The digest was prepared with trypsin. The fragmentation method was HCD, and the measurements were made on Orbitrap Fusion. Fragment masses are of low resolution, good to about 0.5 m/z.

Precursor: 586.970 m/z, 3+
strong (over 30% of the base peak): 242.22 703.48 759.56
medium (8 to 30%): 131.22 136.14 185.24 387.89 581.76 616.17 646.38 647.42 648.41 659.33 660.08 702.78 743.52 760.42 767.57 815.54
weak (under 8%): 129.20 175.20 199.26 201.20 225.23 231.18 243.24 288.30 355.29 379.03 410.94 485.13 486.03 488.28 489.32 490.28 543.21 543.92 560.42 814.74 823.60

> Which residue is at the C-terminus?
Residue: arginine (R).

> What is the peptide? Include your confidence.
LQISSPPFDQPMSRR, probability 99%

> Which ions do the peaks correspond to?
y1: 175.20
b2-NH3: 225.23
b2: 242.22
b3: 355.29
y6++: 387.89
y10++: 616.17
y5: 646.38
y11++: 659.33
y12++: 702.78
y13++: 759.56
y14++: 823.60

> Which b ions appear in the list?
b2 and b3.

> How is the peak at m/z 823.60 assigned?
The ion y14++ gives the peak at m/z 823.60; it corresponds to the last 14 residues (QISSPPFDQPMSRR), charge 2+.

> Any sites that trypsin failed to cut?
1 skipped, after R14.

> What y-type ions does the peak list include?
y1, y5, y6, y10, y11, y12, y13 and y14.